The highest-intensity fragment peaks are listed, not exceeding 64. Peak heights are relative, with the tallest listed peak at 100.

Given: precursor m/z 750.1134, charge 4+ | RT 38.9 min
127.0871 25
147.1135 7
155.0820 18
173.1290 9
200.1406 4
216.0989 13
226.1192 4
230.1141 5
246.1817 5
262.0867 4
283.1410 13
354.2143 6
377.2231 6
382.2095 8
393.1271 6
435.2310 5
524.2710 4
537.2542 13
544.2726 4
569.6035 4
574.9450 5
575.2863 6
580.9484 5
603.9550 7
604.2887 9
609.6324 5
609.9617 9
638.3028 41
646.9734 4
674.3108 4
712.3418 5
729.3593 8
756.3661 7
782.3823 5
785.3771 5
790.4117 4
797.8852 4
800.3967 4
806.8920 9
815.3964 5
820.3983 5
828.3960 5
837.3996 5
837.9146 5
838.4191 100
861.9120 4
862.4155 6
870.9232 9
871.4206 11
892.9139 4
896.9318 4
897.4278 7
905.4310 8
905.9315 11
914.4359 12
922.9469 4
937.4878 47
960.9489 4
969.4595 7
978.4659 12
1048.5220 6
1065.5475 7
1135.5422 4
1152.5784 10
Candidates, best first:
1) GPQVYTMAPPKEEM[Carbamidomethyl]TQSQVSITC[Carbamidomethyl]MVK (unlikely, 35%)
2) GPQVYTMAPPK[Carbamidomethyl]EEMTQSQVSITC[Carbamidomethyl]MVK (unlikely, 25%)
3) GPQVYTM[Carbamidomethyl]APPKEEMTQSQVSITC[Carbamidomethyl]MVK (unlikely, 5%)
4) GPQVYTMAPPKE[Carbamidomethyl]EMTQSQVSITC[Carbamidomethyl]MVK (unlikely, 5%)
Measured neutral mass: 2996.424 Da
Labelled peaks (first sequence):
127.0871,a2+
147.1135,y1+
155.0820,b2+
216.0989,internal-QS
226.1192,internal-PQ
230.1141,internal-TQ
246.1817,y2+
262.0867,internal-TC[Carbamidomethyl]
283.1410,b3+
354.2143,a4+
377.2231,y3+
382.2095,b4+
393.1271,internal-TC[Carbamidomethyl]M
524.2710,y9-H2O++
537.2542,y4+
638.3028,y5+
785.3771,y13++
838.4191,y7+
937.4878,y8+
969.4595,y16-H2O++
978.4659,y16++
1048.5220,y9-NH3+
1065.5475,y9+
1135.5422,y10-NH3+
1152.5784,y10+

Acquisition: The sample derives from Homo sapiens. Digestion of the proteins employed trypsin. Fragment spectra were generated by HCD and measured on Q Exactive.